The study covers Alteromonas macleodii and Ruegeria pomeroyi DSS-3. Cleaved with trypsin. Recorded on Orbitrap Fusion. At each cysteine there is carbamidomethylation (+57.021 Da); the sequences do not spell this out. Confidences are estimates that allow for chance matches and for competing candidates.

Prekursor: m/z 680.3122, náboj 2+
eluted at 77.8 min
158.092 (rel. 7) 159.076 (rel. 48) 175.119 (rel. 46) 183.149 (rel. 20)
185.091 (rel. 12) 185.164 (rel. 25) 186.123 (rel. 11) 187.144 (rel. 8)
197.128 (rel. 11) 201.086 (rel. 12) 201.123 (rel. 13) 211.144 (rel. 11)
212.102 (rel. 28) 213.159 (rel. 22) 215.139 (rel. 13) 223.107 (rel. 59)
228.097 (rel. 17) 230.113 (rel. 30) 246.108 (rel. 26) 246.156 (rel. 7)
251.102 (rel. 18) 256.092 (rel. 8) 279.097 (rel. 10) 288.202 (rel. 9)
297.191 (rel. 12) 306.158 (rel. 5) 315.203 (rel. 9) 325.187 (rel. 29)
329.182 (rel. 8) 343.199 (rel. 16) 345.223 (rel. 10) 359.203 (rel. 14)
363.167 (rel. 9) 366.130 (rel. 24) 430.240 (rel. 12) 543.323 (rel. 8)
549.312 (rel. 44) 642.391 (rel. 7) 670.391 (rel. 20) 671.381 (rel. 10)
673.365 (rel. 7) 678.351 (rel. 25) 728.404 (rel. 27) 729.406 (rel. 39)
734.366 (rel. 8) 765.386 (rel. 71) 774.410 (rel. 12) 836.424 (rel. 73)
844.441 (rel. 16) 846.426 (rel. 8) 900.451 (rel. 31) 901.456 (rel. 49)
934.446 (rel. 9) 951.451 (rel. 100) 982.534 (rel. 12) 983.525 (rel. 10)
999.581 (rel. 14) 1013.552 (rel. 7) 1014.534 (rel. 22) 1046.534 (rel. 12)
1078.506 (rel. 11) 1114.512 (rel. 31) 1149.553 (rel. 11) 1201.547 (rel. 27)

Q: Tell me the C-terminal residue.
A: R (arginine).

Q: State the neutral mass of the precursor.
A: First m/z − 1.00728, then × 2: 1358.610 Da.

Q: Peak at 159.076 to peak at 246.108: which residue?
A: The residue mass of serine (S) is 87.032, which matches the gap of 87.032.

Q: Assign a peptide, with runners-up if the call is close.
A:
1) SASYDASEGFGLR (almost certain, 99%)

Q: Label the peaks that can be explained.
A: 951.451 = y9+; 836.424 = y8+; 765.386 = y7+; 159.076 = b2+; 175.119 = y1+; 549.312 = y5+; 1114.512 = y10+; 1201.547 = y11+; 246.108 = b3+; 678.351 = y6+; 366.130 = int(SYD); 228.097 = b3-H2O+; 345.223 = y3+; 288.202 = y2+; 158.092 = y1-NH3+

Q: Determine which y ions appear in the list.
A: y1, y2, y3, y5, y6, y7, y8, y9, y10 and y11.

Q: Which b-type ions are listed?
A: b2 and b3.

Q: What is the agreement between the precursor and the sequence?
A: The calculated m/z equals 680.3124; accordingly, the error equals -0.3 ppm.

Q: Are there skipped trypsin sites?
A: Zero missed sites.